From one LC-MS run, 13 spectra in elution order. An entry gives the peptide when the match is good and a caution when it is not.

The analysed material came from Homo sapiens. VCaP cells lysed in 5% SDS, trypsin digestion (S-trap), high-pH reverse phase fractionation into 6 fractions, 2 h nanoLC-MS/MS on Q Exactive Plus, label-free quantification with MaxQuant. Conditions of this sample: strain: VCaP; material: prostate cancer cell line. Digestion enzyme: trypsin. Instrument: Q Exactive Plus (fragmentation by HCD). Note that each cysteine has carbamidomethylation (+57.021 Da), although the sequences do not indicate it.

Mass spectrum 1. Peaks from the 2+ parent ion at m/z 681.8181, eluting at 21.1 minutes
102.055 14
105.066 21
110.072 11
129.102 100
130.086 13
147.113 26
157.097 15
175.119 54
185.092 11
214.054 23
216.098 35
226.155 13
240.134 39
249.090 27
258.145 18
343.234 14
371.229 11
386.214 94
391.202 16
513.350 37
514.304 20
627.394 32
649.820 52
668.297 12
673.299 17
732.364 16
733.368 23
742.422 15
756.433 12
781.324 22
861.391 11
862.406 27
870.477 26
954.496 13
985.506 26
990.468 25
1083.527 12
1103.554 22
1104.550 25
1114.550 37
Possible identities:
* TM[Oxidation]EDQDLKPNR, 99%
PTMs: oxidation on M2
Molecular formula: C54H91N17O22S
Monoisotopic mass: 1361.6245 Da
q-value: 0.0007
Peaks accounted for:
102.055 14 Imm-E
105.066 21 ?
110.072 11 ?
129.102 100 ?
130.086 13 ?
147.113 26 ?
157.097 15 ?
175.119 54 y1
185.092 11 b2-CH4SO
214.054 23 ?
216.098 35 ?
226.155 13 ?
240.134 39 ?
249.090 27 b2
258.145 18 ?
343.234 14 ?
371.229 11 ?
386.214 94 y3
391.202 16 ?
513.350 37 ?
514.304 20 y4
627.394 32 y5
649.820 52 p-CH4SO^2
668.297 12 ?
673.299 17 p-NH3^2
732.364 16 ?
733.368 23 ?
742.422 15 y6
756.433 12 ?
781.324 22 ?
861.391 11 ?
862.406 27 ?
870.477 26 y7
954.496 13 ?
985.506 26 y8
990.468 25 ?
1083.527 12 ?
1103.554 22 ?
1104.550 25 ?
1114.550 37 y9

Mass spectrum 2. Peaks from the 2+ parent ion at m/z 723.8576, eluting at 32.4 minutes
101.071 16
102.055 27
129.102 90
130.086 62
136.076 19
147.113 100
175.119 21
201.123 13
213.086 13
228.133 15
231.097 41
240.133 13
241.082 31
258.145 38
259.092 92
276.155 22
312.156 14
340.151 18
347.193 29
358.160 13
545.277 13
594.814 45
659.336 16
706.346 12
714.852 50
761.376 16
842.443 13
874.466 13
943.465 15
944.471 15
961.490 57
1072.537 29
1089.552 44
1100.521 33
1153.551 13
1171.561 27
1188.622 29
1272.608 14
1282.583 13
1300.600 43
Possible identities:
* EEVQSLREEAEK, 99%
PTMs: none
Molecular formula: C59H99N17O25
Monoisotopic mass: 1445.6998 Da
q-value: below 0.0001
Peaks accounted for:
101.071 16 Imm-Q
102.055 27 a1
129.102 90 y1-H2O
130.086 62 y1-NH3
136.076 19 ?
147.113 100 y1
175.119 21 ?
201.123 13 internal SL
213.086 13 ?
228.133 15 internal VQ
231.097 41 a2
240.133 13 ?
241.082 31 b2-H2O
258.145 38 y2-H2O
259.092 92 b2
276.155 22 y2
312.156 14 ?
340.151 18 b3-H2O
347.193 29 y3
358.160 13 b3
545.277 13 y9^2
594.814 45 y10^2
659.336 16 y11^2
706.346 12 ?
714.852 50 p-H2O^2
761.376 16 y6
842.443 13 b7
874.466 13 y7
943.465 15 ?
944.471 15 y8-NH3
961.490 57 y8
1072.537 29 ?
1089.552 44 y9
1100.521 33 b9
1153.551 13 b10-H2O
1171.561 27 b10
1188.622 29 y10
1272.608 14 a11
1282.583 13 b11-H2O
1300.600 43 b11

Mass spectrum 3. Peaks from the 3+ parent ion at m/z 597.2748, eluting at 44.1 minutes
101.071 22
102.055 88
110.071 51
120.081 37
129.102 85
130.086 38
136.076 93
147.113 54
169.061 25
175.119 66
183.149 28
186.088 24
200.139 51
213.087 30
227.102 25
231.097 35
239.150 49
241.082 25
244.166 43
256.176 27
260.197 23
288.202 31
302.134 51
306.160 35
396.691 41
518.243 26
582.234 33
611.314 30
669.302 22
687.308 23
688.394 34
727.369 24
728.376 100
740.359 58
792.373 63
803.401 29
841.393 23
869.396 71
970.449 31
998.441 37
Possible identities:
* VRPEEEEEPLM[Oxidation]EMR, 75%
* VRPEEEEEPLMEM[Oxidation]R, 25%
Peaks accounted for under the best match:
101.071 22 ?
102.055 88 Imm-E
110.071 51 ?
120.081 37 b2-NH3^2
129.102 85 ?
130.086 38 ?
136.076 93 ?
147.113 54 ?
169.061 25 ?
175.119 66 y1
183.149 28 ?
186.088 24 ?
200.139 51 ?
213.087 30 ?
227.102 25 ?
231.097 35 ?
239.150 49 b2-NH3
241.082 25 ?
244.166 43 ?
256.176 27 b2
260.197 23 ?
288.202 31 ?
302.134 51 ?
306.160 35 y2
396.691 41 y6^2
518.243 26 y4-CH4SO
582.234 33 y4
611.314 30 b5
669.302 22 b11-H2O^2
687.308 23 ?
688.394 34 ?
727.369 24 ?
728.376 100 y6-CH4SO
740.359 58 b6
792.373 63 y6
803.401 29 ?
841.393 23 ?
869.396 71 b7
970.449 31 a8
998.441 37 b8

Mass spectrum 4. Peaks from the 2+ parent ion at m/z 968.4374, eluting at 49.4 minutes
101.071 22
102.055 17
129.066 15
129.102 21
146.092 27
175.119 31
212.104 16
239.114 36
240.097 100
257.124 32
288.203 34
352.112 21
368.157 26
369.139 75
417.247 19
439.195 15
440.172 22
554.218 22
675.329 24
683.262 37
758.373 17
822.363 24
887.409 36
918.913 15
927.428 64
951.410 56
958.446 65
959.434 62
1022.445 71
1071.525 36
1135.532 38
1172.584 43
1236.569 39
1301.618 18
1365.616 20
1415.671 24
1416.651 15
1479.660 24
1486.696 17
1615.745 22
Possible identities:
* QQEANETLAEM[Oxidation]EEELR, 99%
PTMs: oxidation on M11
Molecular formula: C77H126N22O34S
Monoisotopic mass: 1934.8528 Da
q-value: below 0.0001
Peaks accounted for:
101.071 22 a1
102.055 17 Imm-E
129.066 15 ?
129.102 21 ?
146.092 27 ?
175.119 31 y1
212.104 16 ?
239.114 36 b2-H2O
240.097 100 b2-NH3
257.124 32 b2
288.203 34 y2
352.112 21 ?
368.157 26 b3-H2O
369.139 75 b3-NH3
417.247 19 y3
439.195 15 b4-H2O
440.172 22 b4-NH3
554.218 22 b5-NH3
675.329 24 y5
683.262 37 b6-NH3
758.373 17 ?
822.363 24 y6
887.409 36 y7-CH4SO
918.913 15 ?
927.428 64 ?
951.410 56 y7
958.446 65 y8-CH4SO
959.434 62 p-H2O^2
1022.445 71 y8
1071.525 36 y9-CH4SO
1135.532 38 y9
1172.584 43 y10-CH4SO
1236.569 39 y10
1301.618 18 y11-CH4SO
1365.616 20 y11
1415.671 24 y12-CH4SO
1416.651 15 ?
1479.660 24 y12
1486.696 17 y13-CH4SO
1615.745 22 y14-CH4SO

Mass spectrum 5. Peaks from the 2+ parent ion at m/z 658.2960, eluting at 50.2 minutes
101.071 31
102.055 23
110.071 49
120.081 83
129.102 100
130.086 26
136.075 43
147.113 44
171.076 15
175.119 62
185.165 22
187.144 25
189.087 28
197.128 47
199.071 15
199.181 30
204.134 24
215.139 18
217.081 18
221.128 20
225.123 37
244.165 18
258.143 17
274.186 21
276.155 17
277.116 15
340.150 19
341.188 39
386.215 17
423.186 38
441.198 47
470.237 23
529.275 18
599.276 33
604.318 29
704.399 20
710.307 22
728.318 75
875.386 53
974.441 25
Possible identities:
* [Gln->pyro-Glu]-QLDTFEEEHGK, 99%
PTMs: cyclisation to pyroglutamate on the N-terminus
Molecular formula: C57H82N14O22
Monoisotopic mass: 1314.5728 Da
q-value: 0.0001
Peaks accounted for:
101.071 31 Imm-Q
102.055 23 Imm-E
110.071 49 Imm-H
120.081 83 Imm-F
129.102 100 y1-H2O
130.086 26 y1-NH3
136.075 43 ?
147.113 44 y1
171.076 15 ?
175.119 62 ?
185.165 22 ?
187.144 25 ?
189.087 28 internal DT-CO
197.128 47 a2
199.071 15 internal DT-H2O
199.181 30 ?
204.134 24 y2
215.139 18 ?
217.081 18 internal DT
221.128 20 ?
225.123 37 b2
244.165 18 ?
258.143 17 ?
274.186 21 ?
276.155 17 ?
277.116 15 internal FE
340.150 19 b3
341.188 39 y3
386.215 17 ?
423.186 38 b4-H2O
441.198 47 b4
470.237 23 y4
529.275 18 ?
599.276 33 y5
604.318 29 ?
704.399 20 ?
710.307 22 y6-H2O
728.318 75 y6
875.386 53 y7
974.441 25 ?

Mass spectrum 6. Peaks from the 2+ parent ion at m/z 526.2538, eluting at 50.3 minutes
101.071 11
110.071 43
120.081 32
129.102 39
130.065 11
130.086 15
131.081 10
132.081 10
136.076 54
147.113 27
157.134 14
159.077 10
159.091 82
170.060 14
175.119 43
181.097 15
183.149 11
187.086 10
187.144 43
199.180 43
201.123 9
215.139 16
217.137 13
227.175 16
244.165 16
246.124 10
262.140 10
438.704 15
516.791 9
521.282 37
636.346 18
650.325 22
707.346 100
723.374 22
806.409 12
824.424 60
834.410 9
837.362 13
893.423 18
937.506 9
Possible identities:
* ASWGEFQAR, 99%
PTMs: none
Molecular formula: C47H66N14O14
Monoisotopic mass: 1050.4883 Da
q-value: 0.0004
Peaks accounted for:
101.071 11 Imm-Q
110.071 43 ?
120.081 32 Imm-F
129.102 39 ?
130.065 11 ?
130.086 15 ?
131.081 10 a2
132.081 10 ?
136.076 54 ?
147.113 27 ?
157.134 14 ?
159.077 10 b2
159.091 82 Imm-W
170.060 14 ?
175.119 43 y1
181.097 15 ?
183.149 11 ?
187.086 10 ?
187.144 43 ?
199.180 43 ?
201.123 9 ?
215.139 16 ?
217.137 13 ?
227.175 16 ?
244.165 16 ?
246.124 10 ?
262.140 10 ?
438.704 15 y7-NH3^2
516.791 9 ?
521.282 37 y4
636.346 18 ?
650.325 22 y5
707.346 100 y6
723.374 22 ?
806.409 12 ?
824.424 60 ?
834.410 9 ?
837.362 13 ?
893.423 18 y7
937.506 9 ?
Probable co-eluting peptide: LLTSGYLQR (2+, m/z 525.80): b2 227.175, y5 636.346, y6 723.374, y7 824.424, y8 937.506

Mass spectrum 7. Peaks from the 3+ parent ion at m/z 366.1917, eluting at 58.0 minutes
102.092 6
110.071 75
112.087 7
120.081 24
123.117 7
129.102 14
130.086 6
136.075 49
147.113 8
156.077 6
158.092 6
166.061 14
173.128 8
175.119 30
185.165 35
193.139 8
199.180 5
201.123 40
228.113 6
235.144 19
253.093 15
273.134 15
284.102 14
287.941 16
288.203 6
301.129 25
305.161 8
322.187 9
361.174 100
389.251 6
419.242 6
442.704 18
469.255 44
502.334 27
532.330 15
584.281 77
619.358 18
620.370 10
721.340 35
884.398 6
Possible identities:
* LVYHDFFR, 99%
PTMs: none
Molecular formula: C54H73N13O12
Monoisotopic mass: 1095.5502 Da
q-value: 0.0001
Peaks accounted for:
102.092 6 ?
110.071 75 Imm-H
112.087 7 Imm-R-NH3
120.081 24 Imm-F
123.117 7 ?
129.102 14 ?
130.086 6 ?
136.075 49 Imm-Y
147.113 8 ?
156.077 6 ?
158.092 6 y1-NH3
166.061 14 ?
173.128 8 ?
175.119 30 y1
185.165 35 a2
193.139 8 ?
199.180 5 ?
201.123 40 ?
228.113 6 ?
235.144 19 ?
253.093 15 internal HD
273.134 15 internal YH-CO
284.102 14 ?
287.941 16 ?
288.203 6 ?
301.129 25 internal YH
305.161 8 y2-NH3
322.187 9 y2
361.174 100 y5^2
389.251 6 ?
419.242 6 ?
442.704 18 y6^2
469.255 44 y3
502.334 27 ?
532.330 15 ?
584.281 77 y4
619.358 18 ?
620.370 10 ?
721.340 35 y5
884.398 6 y6

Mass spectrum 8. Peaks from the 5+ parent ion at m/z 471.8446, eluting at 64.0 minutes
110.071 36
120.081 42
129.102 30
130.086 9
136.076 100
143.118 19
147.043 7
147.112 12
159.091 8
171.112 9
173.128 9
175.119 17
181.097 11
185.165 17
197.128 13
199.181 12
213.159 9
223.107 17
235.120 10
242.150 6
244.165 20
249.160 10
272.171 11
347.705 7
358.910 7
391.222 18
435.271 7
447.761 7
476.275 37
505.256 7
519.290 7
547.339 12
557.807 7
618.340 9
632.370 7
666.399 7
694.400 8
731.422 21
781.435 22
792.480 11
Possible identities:
* YQLGSSFHSHLSELHIFQPK, 60%
Peaks accounted for:
110.071 36 Imm-H
120.081 42 Imm-F
129.102 30 y1-H2O
130.086 9 y1-NH3
136.076 100 Imm-Y
143.118 19 ?
147.043 7 ?
147.112 12 y1
159.091 8 ?
171.112 9 ?
173.128 9 ?
175.119 17 ?
181.097 11 ?
185.165 17 ?
197.128 13 ?
199.181 12 ?
213.159 9 ?
223.107 17 ?
235.120 10 ?
242.150 6 ?
244.165 20 y2
249.160 10 ?
272.171 11 ?
347.705 7 ?
358.910 7 ?
391.222 18 ?
435.271 7 ?
447.761 7 ?
476.275 37 ?
505.256 7 ?
519.290 7 y4
547.339 12 ?
557.807 7 ?
618.340 9 ?
632.370 7 y5
666.399 7 ?
694.400 8 ?
731.422 21 ?
781.435 22 ?
792.480 11 ?

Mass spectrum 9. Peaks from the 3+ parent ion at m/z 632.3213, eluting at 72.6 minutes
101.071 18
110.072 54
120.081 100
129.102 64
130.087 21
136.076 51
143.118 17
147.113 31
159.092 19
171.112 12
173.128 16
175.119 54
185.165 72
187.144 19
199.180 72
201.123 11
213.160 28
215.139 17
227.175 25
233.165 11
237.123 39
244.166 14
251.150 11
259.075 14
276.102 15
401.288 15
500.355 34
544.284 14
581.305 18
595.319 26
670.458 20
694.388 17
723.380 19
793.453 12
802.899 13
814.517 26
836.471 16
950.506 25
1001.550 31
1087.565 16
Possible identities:
* ILEM[Oxidation]FSAHNLQSVFSR, 90%
PTMs: oxidation on M4
Molecular formula: C84H131N23O25S
Monoisotopic mass: 1893.9407 Da
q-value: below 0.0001
Peaks accounted for:
101.071 18 Imm-Q
110.072 54 Imm-H
120.081 100 Imm-F
129.102 64 ?
130.087 21 ?
136.076 51 ?
143.118 17 ?
147.113 31 ?
159.092 19 ?
171.112 12 ?
173.128 16 ?
175.119 54 y1
185.165 72 ?
187.144 19 ?
199.180 72 a2
201.123 11 ?
213.160 28 ?
215.139 17 ?
227.175 25 b2
233.165 11 ?
237.123 39 ?
244.166 14 ?
251.150 11 ?
259.075 14 ?
276.102 15 ?
401.288 15 ?
500.355 34 ?
544.284 14 y9^2
581.305 18 ?
595.319 26 y5
670.458 20 ?
694.388 17 ?
723.380 19 y6
793.453 12 ?
802.899 13 ?
814.517 26 ?
836.471 16 y7
950.506 25 y8
1001.550 31 ?
1087.565 16 y9

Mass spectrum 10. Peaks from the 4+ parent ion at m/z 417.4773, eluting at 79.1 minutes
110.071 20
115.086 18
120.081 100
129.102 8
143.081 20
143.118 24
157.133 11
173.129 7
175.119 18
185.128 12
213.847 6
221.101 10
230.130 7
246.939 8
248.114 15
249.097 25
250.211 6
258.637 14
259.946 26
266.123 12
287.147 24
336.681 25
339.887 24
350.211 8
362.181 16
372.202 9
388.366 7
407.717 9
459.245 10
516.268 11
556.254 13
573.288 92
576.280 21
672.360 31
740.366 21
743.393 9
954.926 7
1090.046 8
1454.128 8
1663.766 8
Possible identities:
* QHLVDFLAAVGGHFR, 99%
PTMs: none
Molecular formula: C77H115N23O19
Monoisotopic mass: 1665.8740 Da
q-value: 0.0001
Peaks accounted for:
110.071 20 Imm-H
115.086 18 internal AA-CO
120.081 100 Imm-F
129.102 8 ?
143.081 20 internal AA
143.118 24 ?
157.133 11 internal LA-CO
173.129 7 ?
175.119 18 y1
185.128 12 internal LA
213.847 6 ?
221.101 10 ?
230.130 7 y3^2
246.939 8 ?
248.114 15 b2-H2O
249.097 25 b2-NH3
250.211 6 ?
258.637 14 y4^2
259.946 26 ?
266.123 12 b2
287.147 24 y5^2
336.681 25 y6^2
339.887 24 ?
350.211 8 ?
362.181 16 b3-NH3
372.202 9 y7^2
388.366 7 ?
407.717 9 y8^2
459.245 10 y3
516.268 11 y4
556.254 13 y5-NH3
573.288 92 y5
576.280 21 b5-NH3
672.360 31 y6
740.366 21 b6
743.393 9 y7
954.926 7 ?
1090.046 8 ?
1454.128 8 ?
1663.766 8 ?

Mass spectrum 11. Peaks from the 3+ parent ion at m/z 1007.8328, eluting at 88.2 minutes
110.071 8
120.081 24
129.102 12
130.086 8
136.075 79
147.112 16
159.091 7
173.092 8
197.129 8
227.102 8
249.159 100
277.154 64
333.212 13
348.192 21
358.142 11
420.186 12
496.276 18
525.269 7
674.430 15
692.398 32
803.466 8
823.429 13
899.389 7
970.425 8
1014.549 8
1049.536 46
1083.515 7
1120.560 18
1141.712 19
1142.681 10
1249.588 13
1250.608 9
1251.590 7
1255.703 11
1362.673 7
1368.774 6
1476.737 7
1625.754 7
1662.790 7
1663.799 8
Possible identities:
* YLATGDFGGNLHIWNLEAPEMPVYSVK, 90%
PTMs: none
Molecular formula: C140H205N33O40S
Monoisotopic mass: 3020.4742 Da
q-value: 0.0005
Peaks accounted for:
110.071 8 Imm-H
120.081 24 Imm-F
129.102 12 y1-H2O
130.086 8 y1-NH3
136.075 79 Imm-Y
147.112 16 y1
159.091 7 Imm-W
173.092 8 internal AT
197.129 8 internal PV
227.102 8 internal PE
249.159 100 a2
277.154 64 b2
333.212 13 y3
348.192 21 b3
358.142 11 internal PEM
420.186 12 ?
496.276 18 y4
525.269 7 y9^2
674.430 15 ?
692.398 32 y6
803.466 8 ?
823.429 13 y7
899.389 7 ?
970.425 8 ?
1014.549 8 ?
1049.536 46 y9
1083.515 7 ?
1120.560 18 y10
1141.712 19 ?
1142.681 10 ?
1249.588 13 ?
1250.608 9 ?
1251.590 7 ?
1255.703 11 ?
1362.673 7 ?
1368.774 6 ?
1476.737 7 y13
1625.754 7 ?
1662.790 7 ?
1663.799 8 ?

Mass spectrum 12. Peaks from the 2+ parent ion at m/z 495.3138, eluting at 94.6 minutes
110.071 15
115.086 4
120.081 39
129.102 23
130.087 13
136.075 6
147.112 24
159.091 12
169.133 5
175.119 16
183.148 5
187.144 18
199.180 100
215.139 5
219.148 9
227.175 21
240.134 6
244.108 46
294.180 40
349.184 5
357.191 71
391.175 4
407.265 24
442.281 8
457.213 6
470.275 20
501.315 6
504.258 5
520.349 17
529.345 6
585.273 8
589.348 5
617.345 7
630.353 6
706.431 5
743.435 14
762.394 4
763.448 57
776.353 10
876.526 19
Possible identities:
* LLGWLLFK, 99%
PTMs: none
Molecular formula: C52H80N10O9
Monoisotopic mass: 988.6110 Da
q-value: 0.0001
Peaks accounted for:
110.071 15 ?
115.086 4 ?
120.081 39 Imm-F
129.102 23 y1-H2O
130.087 13 y1-NH3
136.075 6 ?
147.112 24 y1
159.091 12 Imm-W
169.133 5 ?
175.119 16 ?
183.148 5 ?
187.144 18 ?
199.180 100 a2
215.139 5 ?
219.148 9 ?
227.175 21 b2
240.134 6 ?
244.108 46 internal GW
294.180 40 y2
349.184 5 ?
357.191 71 internal LGW
391.175 4 ?
407.265 24 y3
442.281 8 a4
457.213 6 ?
470.275 20 b4
501.315 6 ?
504.258 5 ?
520.349 17 y4
529.345 6 ?
585.273 8 ?
589.348 5 ?
617.345 7 ?
630.353 6 ?
706.431 5 y5
743.435 14 ?
762.394 4 ?
763.448 57 y6
776.353 10 ?
876.526 19 y7

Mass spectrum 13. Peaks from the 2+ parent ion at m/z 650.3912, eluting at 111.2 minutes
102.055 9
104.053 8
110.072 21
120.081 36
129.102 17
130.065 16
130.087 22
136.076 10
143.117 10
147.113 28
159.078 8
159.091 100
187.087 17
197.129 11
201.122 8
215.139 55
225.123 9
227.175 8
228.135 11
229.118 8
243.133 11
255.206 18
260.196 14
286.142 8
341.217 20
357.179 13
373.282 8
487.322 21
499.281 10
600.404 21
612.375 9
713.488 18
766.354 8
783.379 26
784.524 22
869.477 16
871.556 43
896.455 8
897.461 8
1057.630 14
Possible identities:
* ELWSALINLLK, 99%
PTMs: none
Molecular formula: C62H102N14O16
Monoisotopic mass: 1298.7598 Da
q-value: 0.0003
Peaks accounted for:
102.055 9 a1
104.053 8 ?
110.072 21 ?
120.081 36 ?
129.102 17 y1-H2O
130.065 16 ?
130.087 22 y1-NH3
136.076 10 ?
143.117 10 ?
147.113 28 y1
159.078 8 ?
159.091 100 Imm-W
187.087 17 ?
197.129 11 ?
201.122 8 ?
215.139 55 a2
225.123 9 b2-H2O
227.175 8 internal LI
228.135 11 internal IN
229.118 8 ?
243.133 11 b2
255.206 18 ?
260.196 14 y2
286.142 8 ?
341.217 20 internal LIN
357.179 13 ?
373.282 8 y3
487.322 21 y4
499.281 10 ?
600.404 21 y5
612.375 9 ?
713.488 18 y6
766.354 8 ?
783.379 26 ?
784.524 22 y7
869.477 16 ?
871.556 43 y8
896.455 8 ?
897.461 8 ?
1057.630 14 y9